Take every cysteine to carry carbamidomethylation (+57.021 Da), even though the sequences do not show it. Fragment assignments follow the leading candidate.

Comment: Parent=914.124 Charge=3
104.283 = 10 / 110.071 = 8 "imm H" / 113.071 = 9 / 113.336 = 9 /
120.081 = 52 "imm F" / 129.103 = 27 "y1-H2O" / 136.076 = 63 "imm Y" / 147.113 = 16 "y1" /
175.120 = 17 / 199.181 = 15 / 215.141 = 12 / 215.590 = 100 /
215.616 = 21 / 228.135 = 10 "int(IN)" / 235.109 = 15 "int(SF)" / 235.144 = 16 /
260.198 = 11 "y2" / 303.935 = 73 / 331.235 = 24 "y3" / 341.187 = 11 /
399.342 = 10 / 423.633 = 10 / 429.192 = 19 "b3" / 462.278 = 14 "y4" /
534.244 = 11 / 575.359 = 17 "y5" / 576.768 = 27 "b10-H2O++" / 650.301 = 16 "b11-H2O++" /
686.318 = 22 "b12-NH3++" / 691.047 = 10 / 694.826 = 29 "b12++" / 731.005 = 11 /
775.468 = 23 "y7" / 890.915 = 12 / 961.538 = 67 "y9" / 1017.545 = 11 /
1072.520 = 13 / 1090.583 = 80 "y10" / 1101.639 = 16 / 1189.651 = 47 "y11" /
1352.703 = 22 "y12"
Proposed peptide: QHYPGCINLSFAYVEGESLLMALK, very likely, 90%
Elemental formula: C124H190N30O36S2; Theoretical neutral mass: 2739.3400 Da; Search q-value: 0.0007; Protein match: Cysteine desulfurase (Nfs1, Q9Z1J3); Residues the ladder does not order: Q1-Y3, P4-A12, G16-E17, S18-L19

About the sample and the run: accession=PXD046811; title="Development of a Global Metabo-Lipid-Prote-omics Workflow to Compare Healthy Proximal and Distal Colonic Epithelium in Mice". The sample originates from Mus musculus. The sample: genotype: wild type; health: healthy. The proteins underwent trypsin digestion. Note that the data were acquired on Q Exactive HF-X with HCD fragmentation.